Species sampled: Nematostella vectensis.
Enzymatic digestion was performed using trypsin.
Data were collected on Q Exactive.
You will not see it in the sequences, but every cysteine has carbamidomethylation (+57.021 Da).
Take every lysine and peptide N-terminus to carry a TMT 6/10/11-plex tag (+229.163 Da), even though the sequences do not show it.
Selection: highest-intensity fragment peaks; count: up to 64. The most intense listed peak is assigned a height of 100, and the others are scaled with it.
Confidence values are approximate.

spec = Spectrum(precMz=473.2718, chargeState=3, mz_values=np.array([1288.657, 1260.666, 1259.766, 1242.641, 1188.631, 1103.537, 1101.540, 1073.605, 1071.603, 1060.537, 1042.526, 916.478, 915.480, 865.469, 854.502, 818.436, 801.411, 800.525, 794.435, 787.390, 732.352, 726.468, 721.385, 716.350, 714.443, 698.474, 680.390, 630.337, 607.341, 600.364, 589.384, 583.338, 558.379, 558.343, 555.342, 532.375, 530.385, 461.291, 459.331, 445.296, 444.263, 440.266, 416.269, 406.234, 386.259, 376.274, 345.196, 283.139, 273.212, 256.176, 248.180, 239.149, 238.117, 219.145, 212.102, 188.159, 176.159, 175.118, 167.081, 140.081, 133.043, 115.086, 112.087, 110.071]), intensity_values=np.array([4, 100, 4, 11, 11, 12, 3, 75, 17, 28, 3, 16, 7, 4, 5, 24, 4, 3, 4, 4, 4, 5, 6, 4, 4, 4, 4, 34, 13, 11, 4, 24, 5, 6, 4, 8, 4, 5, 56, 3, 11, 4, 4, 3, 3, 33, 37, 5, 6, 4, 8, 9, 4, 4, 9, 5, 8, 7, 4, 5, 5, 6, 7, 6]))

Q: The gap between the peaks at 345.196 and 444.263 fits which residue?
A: A residue mass of 99.068, that of valine (V), matches the observed gap of 99.067.

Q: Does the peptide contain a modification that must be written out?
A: No.

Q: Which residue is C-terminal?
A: Lysine, written K.

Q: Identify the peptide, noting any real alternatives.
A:
1. DVRPNACK: confident

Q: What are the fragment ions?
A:
376.274,y_1
607.341,y_3
721.385,y_4
818.436,y_5
1073.605,y_7
345.196,b_1
444.263,b_2
600.364,b_3
406.234,b_5^2
1042.526,b_7
801.411,y_5-NH3
583.338,b_3-NH3
680.390,b_4-NH3
794.435,b_5-NH3
865.469,b_6-NH3
416.269,a_2
283.139,int(PNA)
112.087,immonium R-NH3
133.043,immonium C(cam)

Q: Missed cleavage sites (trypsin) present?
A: None present.

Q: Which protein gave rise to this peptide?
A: ShKT domain-containing protein (NEMVEDRAFT_v1g241092, A7RW24), residues 35 to 42.

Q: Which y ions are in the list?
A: y1, y3, y4, y5 and y7.